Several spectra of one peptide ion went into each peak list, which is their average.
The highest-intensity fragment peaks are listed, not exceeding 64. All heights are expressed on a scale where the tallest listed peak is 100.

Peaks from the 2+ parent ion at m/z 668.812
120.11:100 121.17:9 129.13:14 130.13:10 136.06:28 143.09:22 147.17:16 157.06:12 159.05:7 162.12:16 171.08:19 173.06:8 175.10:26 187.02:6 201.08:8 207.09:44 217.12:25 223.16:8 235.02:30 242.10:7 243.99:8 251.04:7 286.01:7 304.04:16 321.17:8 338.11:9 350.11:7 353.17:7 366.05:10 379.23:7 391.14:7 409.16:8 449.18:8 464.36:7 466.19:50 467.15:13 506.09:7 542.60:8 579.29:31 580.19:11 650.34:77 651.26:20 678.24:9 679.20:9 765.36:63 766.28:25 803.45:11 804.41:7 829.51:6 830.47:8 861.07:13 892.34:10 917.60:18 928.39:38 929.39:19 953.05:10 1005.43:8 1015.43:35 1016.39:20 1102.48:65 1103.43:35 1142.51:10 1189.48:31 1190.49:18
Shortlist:
  FSSSYDALGAYR (confidence 99%)
PTMs: none; Theoretical neutral mass: 1335.6095 Da; From protein: DNA-directed RNA polymerase subunit beta' (rpoC1, P16024); Taxon: Zea mays
Peaks accounted for:
650.34	y6
1102.48	y10
765.36	y7
466.19	y4
207.09	a2
928.39	y8
1015.43	y9
1103.43	y10+i
579.29	y5
1189.48	y11
235.02	b2
136.06	imm. Y
175.10	y1
766.28	y7+i
217.12	b2-H2O
1016.39	y9+i
651.26	y6+i
929.39	y8+i
1190.49	y11+i
304.04	b3-H2O
467.15	y4+i
157.06	y1-H2O
580.19	y5+i
338.11	y2
321.17	y2-NH3
449.18	y4-NH3

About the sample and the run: The specimen is from Zea mays. The fragments were produced by HCD. Expect fragment mass errors of up to 0.5 m/z.